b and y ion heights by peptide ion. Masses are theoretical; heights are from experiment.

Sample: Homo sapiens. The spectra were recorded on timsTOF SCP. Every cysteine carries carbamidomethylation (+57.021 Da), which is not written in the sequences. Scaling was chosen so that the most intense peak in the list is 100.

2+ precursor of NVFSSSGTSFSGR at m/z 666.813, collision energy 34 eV
214.119 42 b2
319.172 30 y3
361.187 100 b3
448.219 40 b4
466.241 22 y4
535.251 25 b5
553.273 23 y5
622.283 20 b6
654.321 25 y6
679.305 18 b7
711.342 34 y7
780.352 6 b8
798.374 39 y8
867.384 15 b9
885.406 24 y9
972.438 35 y10
1101.485 18 b11
1119.506 63 y11

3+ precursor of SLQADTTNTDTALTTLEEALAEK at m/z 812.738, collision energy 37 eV
329.182 70 b3
347.193 60 y3
395.203 71 y7(2+)
400.219 87 b4
460.277 68 y4
515.246 51 b5
531.314 82 y5
552.793 100 y10(2+)
616.294 79 b6
660.356 62 y6
695.377 7 y13(2+)
717.341 35 b7
789.399 53 y7
831.384 50 b8
902.483 87 y8
1003.531 40 y9
1047.459 32 b10
1104.578 54 y10
1148.507 19 b11
1217.662 61 y11
1219.544 35 b12
1534.723 7 b15

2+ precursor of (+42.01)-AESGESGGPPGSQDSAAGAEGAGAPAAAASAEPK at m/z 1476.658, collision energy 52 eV
373.208 100 y3
444.245 79 y4
531.277 77 y5
602.314 40 y6
660.247 7 b7
673.352 51 y7
744.389 74 y8
814.321 28 b9
912.479 83 y10
1040.537 66 y12
1055.428 57 b12
1111.574 29 y13
1297.638 33 y15
1368.675 27 y16
1527.619 59 b17

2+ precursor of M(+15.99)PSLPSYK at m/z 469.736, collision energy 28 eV
245.095 22 b2
310.176 39 y2
332.127 24 b3
397.208 14 y3
445.212 23 b4
494.261 100 y4
542.264 11 b5
607.345 28 y5
629.296 15 b6
694.377 55 y6
791.430 48 y7

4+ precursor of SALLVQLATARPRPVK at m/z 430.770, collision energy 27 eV
272.160 33 b3
385.245 19 b4
462.791 33 y8(2+)
499.335 7 y4
554.851 100 y10(2+)
596.388 31 y5
611.369 25 b12(2+)
618.880 56 y11(2+)
668.415 7 y12(2+)
724.957 30 y13(2+)

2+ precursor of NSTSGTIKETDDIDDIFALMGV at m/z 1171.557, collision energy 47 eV
306.148 44 y3
419.232 50 y4
490.269 64 y5
548.231 58 b6
637.338 65 y6
661.315 79 b7
750.422 34 y7
865.449 80 y8
980.476 45 y9
1019.500 100 b10
1249.554 30 b12

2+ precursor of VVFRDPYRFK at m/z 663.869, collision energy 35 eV
450.282 46 y3
502.314 33 b4
617.341 100 b5
710.398 68 y5
825.425 39 y6
877.457 30 b7

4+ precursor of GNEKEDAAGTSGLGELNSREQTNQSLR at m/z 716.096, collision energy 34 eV
359.696 6 y6(2+)
487.215 89 b10(2+)
559.241 49 b12(2+)
566.297 75 y9(2+)
609.813 89 y10(2+)
617.337 83 y5
666.834 39 y11(2+)
673.279 36 b6
723.376 49 y12(2+)
744.316 55 b7
787.898 69 y13(2+)
815.353 41 b8
816.408 68 y14(2+)
872.374 27 b9
872.950 100 y15(2+)
901.461 59 y16(2+)
944.977 77 y17(2+)
1117.476 54 b12
1230.560 32 b13

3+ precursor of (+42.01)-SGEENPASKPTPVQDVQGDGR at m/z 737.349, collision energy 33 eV
232.140 100 y2
266.627 58 y5(2+)
316.114 71 b3
347.167 40 y3
404.189 56 y4
445.157 57 b4
520.238 32 b10(2+)
532.247 71 y5
535.765 97 y10(2+)
559.199 71 b5
570.762 76 b11(2+)
631.316 49 y6
634.815 31 y12(2+)
656.252 57 b6
698.863 64 y13(2+)
727.289 72 b7
732.852 6 b14(2+)
742.379 56 y14(2+)
746.343 49 y7
777.897 59 y15(2+)
790.365 68 b15(2+)
814.321 64 b8
826.424 100 y16(2+)
874.401 28 y8
883.445 76 y17(2+)
942.416 30 b9
947.966 69 y18(2+)
973.470 35 y9
1040.998 43 y20(2+)
1070.522 26 y10
1140.517 21 b11
1171.570 37 y11

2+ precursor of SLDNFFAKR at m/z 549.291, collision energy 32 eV
303.214 39 y2
316.150 13 b3
374.251 40 y3
430.193 30 b4
521.319 100 y4
577.262 25 b5
668.388 32 y5
782.431 37 y6
795.367 5 b7
897.458 52 y7
923.462 13 b8
1010.542 21 y8

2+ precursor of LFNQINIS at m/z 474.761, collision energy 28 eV
375.203 84 b3
503.261 81 b4
574.320 100 y5
616.345 83 b5
730.388 61 b6
835.431 75 y7
843.472 19 b7